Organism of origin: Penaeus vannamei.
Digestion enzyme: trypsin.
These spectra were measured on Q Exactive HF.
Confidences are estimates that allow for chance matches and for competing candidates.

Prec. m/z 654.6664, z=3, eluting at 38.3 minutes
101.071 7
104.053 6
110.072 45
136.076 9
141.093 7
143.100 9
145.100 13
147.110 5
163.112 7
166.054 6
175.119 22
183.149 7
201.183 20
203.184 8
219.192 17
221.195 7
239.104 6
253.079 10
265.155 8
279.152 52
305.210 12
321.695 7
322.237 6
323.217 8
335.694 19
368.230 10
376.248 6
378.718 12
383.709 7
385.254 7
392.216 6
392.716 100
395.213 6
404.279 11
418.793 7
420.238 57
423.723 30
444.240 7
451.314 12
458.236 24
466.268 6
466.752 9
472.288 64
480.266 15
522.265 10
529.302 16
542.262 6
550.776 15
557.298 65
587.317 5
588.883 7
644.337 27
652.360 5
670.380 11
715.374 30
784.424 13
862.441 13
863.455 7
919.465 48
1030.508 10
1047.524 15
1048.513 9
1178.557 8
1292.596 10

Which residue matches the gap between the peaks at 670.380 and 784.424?
For a gap of 114.044, the match is asparagine (N), with residue mass 114.043.

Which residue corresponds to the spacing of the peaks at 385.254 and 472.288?
It works out to 87.034, which fits serine (S) (residue mass 87.032).

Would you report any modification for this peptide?
Yes, the peptide is modified: an iTRAQ 8-plex tag on the N-terminus.

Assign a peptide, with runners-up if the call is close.
(itraq8)-DHINMQGFAGDSPLR 0.99

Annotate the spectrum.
{"101.071": "immonium Q", "104.053": "immonium M", "110.072": "immonium H", "175.119": "y1+", "279.152": "b2++", "305.210": "intact tag", "335.694": "b3++", "368.230": "y3-NH3+", "383.709": "b4-H2O++", "385.254": "y3+", "392.716": "b4++", "420.238": "b1+", "458.236": "b5++", "472.288": "y4+", "522.265": "b6++", "529.302": "a2+", "542.262": "b7-NH3++", "550.776": "b7++", "557.298": "b2+", "587.317": "y5+", "644.337": "y6+", "670.380": "b3+", "715.374": "y7+", "784.424": "b4+", "862.441": "y8+", "919.465": "y9+", "1030.508": "y10-NH3+", "1047.524": "y10+", "1178.557": "y11+", "1292.596": "y12+"}

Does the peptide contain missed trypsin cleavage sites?
Count: 0.

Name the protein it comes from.
Purine nucleoside phosphorylase (C7M84_015687, A0A3R7M3L2), residues 159 to 173.

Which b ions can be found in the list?
b1, b2, b3, b4, b5, b6 and b7.

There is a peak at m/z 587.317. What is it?
m/z 587.317 is assigned as y5+, that is, the last 5 residues (DSPLR), charge 1+.